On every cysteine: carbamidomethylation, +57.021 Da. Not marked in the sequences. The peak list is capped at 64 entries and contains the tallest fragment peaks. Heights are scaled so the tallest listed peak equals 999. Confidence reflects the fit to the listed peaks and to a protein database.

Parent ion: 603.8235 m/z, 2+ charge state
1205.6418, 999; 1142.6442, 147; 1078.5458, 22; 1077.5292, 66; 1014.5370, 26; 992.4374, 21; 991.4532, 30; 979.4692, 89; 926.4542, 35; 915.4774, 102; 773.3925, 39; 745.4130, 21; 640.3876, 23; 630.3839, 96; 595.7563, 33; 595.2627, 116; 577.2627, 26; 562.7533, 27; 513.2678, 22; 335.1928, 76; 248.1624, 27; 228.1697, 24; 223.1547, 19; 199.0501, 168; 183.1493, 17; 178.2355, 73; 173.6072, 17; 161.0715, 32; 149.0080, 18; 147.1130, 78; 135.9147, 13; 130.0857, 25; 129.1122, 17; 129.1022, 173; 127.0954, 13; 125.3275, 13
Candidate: KVSM(+15.99)DPVVSTK (prob. 99%)
Modified residues: oxidation on M4
Chemical formula: C51H91N13O18S
Monoisotopic mass: 1205.6326 Da
Mass error: -0.1 ppm
Bonds covered: 8 of 10
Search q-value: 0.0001
Source protein: Activator of 90 kDa heat shock protein ATPase homolog 1 (LOC113505311, A0A7E5WT38)
Position in protein: 190-200
Order taken from the database: S3-M4, P6-V7
Peak identities: 147.11 = y1 +K | 248.16 = y2 +T | 335.19 = y3 +S | 630.38 = y6 +PVV | 745.41 = y7 +D | 979.47 = y9 +SM(+15.99) | 1078.55 = y10 +V | 228.17 = b2 +KV | 577.26 = b5 +SM(+15.99)D | 773.39 = b7 +PV | 129.10 = y1-H2O | 130.09 = y1-NH3 | 915.48 = y9-CH4SO | 513.27 = b5-CH4SO

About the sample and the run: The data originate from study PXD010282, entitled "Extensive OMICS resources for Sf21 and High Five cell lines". The study covers Spodoptera frugiperda and Trichoplusia ni. Sample conditions: strain: High Five; material: cells; extract: tryptic peptides, high pH reversed-phase prefractionated; method: MaxQuant Andromeda peak list, HCD FTMS. Protease: trypsin. Charge deconvolution was applied to those fragments whose charge was readable.